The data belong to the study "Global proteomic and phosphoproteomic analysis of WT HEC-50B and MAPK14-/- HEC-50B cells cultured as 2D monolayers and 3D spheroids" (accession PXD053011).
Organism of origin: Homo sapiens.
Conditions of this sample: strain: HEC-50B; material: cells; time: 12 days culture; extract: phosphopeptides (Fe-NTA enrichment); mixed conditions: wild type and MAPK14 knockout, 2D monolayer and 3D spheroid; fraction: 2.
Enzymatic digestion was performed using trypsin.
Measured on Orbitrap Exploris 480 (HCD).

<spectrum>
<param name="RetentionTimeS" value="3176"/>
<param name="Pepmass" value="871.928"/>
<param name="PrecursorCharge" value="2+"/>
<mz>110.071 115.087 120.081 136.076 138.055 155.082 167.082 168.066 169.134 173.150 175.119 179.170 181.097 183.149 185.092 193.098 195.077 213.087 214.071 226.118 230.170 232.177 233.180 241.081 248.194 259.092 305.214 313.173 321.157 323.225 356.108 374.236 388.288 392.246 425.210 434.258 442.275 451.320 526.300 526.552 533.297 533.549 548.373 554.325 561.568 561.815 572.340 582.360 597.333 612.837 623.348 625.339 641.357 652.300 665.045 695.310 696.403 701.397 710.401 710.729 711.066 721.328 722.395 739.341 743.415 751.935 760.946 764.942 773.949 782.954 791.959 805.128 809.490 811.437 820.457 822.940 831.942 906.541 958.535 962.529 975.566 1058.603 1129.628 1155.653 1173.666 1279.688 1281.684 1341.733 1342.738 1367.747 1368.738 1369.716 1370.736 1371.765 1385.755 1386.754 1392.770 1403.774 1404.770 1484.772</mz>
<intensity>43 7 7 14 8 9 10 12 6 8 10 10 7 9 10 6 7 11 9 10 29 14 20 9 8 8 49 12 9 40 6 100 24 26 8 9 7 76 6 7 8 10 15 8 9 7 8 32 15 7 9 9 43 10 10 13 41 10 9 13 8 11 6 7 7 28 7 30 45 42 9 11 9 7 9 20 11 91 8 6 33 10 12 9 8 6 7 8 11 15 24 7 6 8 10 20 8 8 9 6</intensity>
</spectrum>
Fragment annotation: y1 +K(+304.21) = 451.320 | y2 +M = 582.360 | y3 +N = 696.403 | y4 +L = 809.490 | y5 +P = 906.541 | y6-98 = 975.566 | y8-98 = 1173.666 | b3-98 = 572.340 | b3-18 = 652.300 | b4-98 = 739.341 | prec-98^2 = 822.940 | intact tag = 305.214
Putative peptide: (+304.21)-S(+79.97)PTS(+79.97)PLNMK(+304.21) (90%); alternatively (+304.21)-SPT(+79.97)S(+79.97)PLNMK(+304.21) (5%)
The doubt is over which residue is modified.
Modifications: a TMTpro tag on the N-terminus, phosphorylation on S1, phosphorylation on S4 and a TMTpro tag on K9
Backbone bonds with an ion: 5 of 8
Source protein: SWI/SNF-related matrix-associated actin-dependent regulator of chromatin subfamily A member 1 (SMARCA1, P28370)
Organism: Homo sapiens
Precursor neutral mass: 1741.841 Da